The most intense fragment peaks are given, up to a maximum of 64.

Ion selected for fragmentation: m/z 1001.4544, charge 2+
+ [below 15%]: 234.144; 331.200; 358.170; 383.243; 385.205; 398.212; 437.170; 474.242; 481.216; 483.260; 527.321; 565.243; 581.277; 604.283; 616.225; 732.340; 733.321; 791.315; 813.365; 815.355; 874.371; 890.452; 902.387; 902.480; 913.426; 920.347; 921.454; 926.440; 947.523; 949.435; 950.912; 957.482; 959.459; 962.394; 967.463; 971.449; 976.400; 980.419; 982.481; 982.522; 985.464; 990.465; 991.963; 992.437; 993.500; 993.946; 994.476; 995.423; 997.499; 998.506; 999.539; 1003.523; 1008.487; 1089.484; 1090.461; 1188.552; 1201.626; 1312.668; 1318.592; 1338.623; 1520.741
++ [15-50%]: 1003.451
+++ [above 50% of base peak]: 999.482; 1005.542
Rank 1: VVGENGEEVLDEENGEQR (strong)
Monoisotopic mass: 2000.8923 Da
Explained intensity: 8%
Bonds covered: 5 of 17
Explained peaks: y16++ = 902.387, y8+ = 976.400, y9+ = 1089.484, y10+ = 1188.552, b9+ = 913.426, b4+ = 385.205

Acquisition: The sample was obtained from Arabidopsis thaliana. Sample details: extract: IgG bead affinity purification, in-gel tryptic digest. Protein digestion was performed with trypsin. The data come from maXis.